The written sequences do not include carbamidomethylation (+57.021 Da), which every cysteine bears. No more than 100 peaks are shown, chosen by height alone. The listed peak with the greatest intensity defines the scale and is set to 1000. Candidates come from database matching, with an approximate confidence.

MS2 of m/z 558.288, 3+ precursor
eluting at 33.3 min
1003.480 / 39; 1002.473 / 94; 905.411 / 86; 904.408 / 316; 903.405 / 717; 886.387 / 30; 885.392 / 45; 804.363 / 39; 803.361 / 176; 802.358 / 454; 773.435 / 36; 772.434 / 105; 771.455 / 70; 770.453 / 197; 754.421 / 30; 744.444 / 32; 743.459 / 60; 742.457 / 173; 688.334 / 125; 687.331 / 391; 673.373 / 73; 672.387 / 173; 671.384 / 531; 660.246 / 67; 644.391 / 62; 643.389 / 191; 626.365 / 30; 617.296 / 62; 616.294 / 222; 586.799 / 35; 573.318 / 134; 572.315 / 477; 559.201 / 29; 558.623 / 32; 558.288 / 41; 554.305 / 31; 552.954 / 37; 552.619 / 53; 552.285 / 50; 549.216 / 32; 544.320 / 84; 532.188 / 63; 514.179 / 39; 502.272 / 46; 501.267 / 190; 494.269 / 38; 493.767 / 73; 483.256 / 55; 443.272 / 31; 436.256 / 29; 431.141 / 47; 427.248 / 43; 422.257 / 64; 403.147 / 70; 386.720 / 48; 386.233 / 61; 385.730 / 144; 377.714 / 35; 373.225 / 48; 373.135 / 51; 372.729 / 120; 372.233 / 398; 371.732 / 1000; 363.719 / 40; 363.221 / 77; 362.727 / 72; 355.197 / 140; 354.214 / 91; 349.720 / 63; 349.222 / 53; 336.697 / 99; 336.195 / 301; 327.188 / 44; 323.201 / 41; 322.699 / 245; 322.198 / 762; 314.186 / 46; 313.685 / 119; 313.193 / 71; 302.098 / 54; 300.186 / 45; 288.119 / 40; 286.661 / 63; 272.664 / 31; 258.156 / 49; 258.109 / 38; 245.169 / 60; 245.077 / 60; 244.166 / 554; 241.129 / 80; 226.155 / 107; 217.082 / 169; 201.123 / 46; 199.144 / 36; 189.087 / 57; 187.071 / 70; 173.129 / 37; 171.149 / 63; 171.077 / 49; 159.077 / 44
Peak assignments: y2 +PK at 244.166, y4 +EQ at 501.267, y5 +D at 616.294, y6 +A at 687.331, y7 +D at 802.358, y8 +T at 903.405, y9 +V at 1002.473, b2 +TR at 258.156, b4 +KG at 443.272, b5 +E at 572.315, b5^2 at 286.661, b6 +V at 671.384, b6^2 at 336.195, b7 +V at 770.453, b7^2 at 385.730, b8^2 +T at 436.256, b9^2 +D at 493.767, b11^2 +AD at 586.799, y2-H2O at 226.155, y3-H2O at 354.214, y3-NH3 at 355.197, y4-H2O at 483.256, y8-H2O at 885.392, b2-NH3 at 241.129, b5-H2O at 554.305, b6-H2O^2 at 327.188, b8-H2O^2 at 427.248, a5 at 544.320, a6 at 643.389, a7 at 742.457, parent-H2O^3 at 552.285, parent^3 at 558.288, int(GE-CO) at 159.077, int(VV-CO) at 171.149, int(VT-CO) at 173.129, int(GE) at 187.071, int(TD-CO) at 189.087, int(VV) at 199.144, int(VT) at 201.123, int(TD) at 217.082, int(DE) at 245.077, int(EQ) at 258.109, int(TDA) at 288.119, int(DAD) at 302.098, int(DEQ) at 373.135, int(TDAD) at 403.147, int(DADE) at 431.141, y2 iso1 at 245.169, b6^2 iso1 at 336.697, b7^2 iso1 at 386.233, b9^2 iso1 at 494.269, y4 iso1 at 502.272, parent-H2O^3 iso1 at 552.619, parent-H2O^3 iso2 at 552.954, parent^3 iso1 at 558.623, b5 iso1 at 573.318, y5 iso1 at 617.296, a6 iso1 at 644.391, b6 iso1 at 672.387, y6 iso1 at 688.334, a7 iso1 at 743.459, b7 iso1 at 771.455, y7 iso1 at 803.361, y7 iso2 at 804.363, y8-H2O iso1 at 886.387, y8 iso1 at 904.408, y8 iso2 at 905.411, y9 iso1 at 1003.480
Ranked matches: {"TRKGEVVTDADEQPK": 0.99}
Formula: C69H117N21O27 | Intensity explained: 68% | Source protein: Acetyl-CoA C-acetyltransferase (SPO3408, Q5LN04) | Location: 205-219 | Protein's organism: Ruegeria pomeroyi | Measured neutral mass: 1671.842 Da | Stretches of unproven order: T1-R2, K3-G4, E12-Q13, P14-K15

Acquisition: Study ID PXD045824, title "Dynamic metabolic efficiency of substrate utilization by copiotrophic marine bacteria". The study's record names Alteromonas macleodii and Ruegeria pomeroyi DSS-3. Conditions of this sample: strain: DSS-3; material: cells; medium: glucose + acetate. Digestion protease: trypsin. Note that the instrument was Orbitrap Fusion.